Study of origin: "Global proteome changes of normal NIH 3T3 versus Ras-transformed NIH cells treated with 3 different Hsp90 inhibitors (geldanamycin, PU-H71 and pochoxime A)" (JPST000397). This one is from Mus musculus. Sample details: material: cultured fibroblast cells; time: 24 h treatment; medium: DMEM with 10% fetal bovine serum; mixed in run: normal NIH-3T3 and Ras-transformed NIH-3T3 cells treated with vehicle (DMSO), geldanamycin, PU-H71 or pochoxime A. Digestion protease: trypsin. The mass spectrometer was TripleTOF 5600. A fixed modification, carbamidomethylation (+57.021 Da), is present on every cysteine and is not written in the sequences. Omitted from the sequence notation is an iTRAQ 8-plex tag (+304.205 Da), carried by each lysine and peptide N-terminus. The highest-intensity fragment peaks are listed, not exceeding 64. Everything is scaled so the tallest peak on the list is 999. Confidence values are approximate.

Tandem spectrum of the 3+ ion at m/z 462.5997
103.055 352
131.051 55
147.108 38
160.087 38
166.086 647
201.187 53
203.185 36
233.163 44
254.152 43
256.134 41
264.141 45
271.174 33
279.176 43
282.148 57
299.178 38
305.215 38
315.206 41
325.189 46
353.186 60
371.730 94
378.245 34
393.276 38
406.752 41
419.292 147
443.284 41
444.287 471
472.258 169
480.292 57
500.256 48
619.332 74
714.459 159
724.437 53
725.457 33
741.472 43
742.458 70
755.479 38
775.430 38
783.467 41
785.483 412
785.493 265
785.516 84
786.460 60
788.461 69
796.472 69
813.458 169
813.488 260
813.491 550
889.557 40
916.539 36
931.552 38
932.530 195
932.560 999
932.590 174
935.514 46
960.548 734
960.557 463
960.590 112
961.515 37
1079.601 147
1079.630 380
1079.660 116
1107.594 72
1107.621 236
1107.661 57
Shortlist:
#1 NPPLPHFIF (confidence 90%)
Monoisotopic mass: 1384.7810 Da
Precursor mass error: -2.7 ppm
Cleavages seen: 4 of 8
From protein: NACHT (Nlrp2, Q4PLS0)
Peak assignments: 166.086 [y1] | 282.148 [y4²⁺] | 305.215 [cleaved tag] | 932.560 [a6] | 960.557 [b6] | 1079.630 [a7] | 1107.621 [b7]